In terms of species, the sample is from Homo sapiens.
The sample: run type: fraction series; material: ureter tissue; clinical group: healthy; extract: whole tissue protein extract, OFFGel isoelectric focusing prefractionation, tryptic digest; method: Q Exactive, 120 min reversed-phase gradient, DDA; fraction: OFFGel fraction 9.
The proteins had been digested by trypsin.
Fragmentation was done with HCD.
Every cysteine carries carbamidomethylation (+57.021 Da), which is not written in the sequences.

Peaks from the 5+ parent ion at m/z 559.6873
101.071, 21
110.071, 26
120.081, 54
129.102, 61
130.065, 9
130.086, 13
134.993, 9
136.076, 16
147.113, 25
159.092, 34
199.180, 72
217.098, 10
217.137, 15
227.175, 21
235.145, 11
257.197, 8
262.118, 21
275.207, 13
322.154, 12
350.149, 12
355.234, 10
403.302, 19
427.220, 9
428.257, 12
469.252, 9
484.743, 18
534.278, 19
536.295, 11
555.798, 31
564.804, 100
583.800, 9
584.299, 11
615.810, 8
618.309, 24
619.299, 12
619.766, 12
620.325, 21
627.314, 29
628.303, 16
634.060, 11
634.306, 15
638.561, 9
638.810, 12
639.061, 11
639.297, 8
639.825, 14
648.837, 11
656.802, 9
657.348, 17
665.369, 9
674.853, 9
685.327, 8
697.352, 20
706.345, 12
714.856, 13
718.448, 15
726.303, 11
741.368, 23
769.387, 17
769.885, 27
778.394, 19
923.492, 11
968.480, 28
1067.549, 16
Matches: {"LIQFHFHWGSLDGQGSEHTVDKKK": "very high"}
Elemental formula: C127H188N36O36
Calculated monoisotopic mass: 2793.3987 Da
Explained intensity: 64%
Bond coverage: 15 of 23
From protein: Carbonic anhydrase 2 (CA2, P00918)
Location: 90-113
Taxon: Homo sapiens
Measured neutral mass: 2793.400 Da
Order taken from the database: F4-H7, W8-G9, S16-E17, T19-D21
Peak identities: 147.113 y1, 275.207 y2, 403.302 y3, 718.448 y6, 428.257 y7 2+, 536.295 y9 2+, 564.804 y10 2+, 657.348 y12 2+, 714.856 y13 2+, 227.175 b2, 355.234 b3, 923.492 b7, 583.800 b9 2+, 627.314 b10 2+, 741.368 b12 2+, 769.885 b13 2+, 129.102 y1-H2O, 130.086 y1-NH3, 257.197 y2-H2O, 555.798 y10-H2O 2+, 620.325 y11-NH3 2+, 648.837 y12-NH3 2+, 706.345 y13-NH3 2+, 618.309 b10-H2O 2+, 674.853 b11-H2O 2+, 199.180 a2, 101.071 immonium Q, 110.071 immonium H, 120.081 immonium F, 159.092 immonium W, 584.299 b9 2+ isotope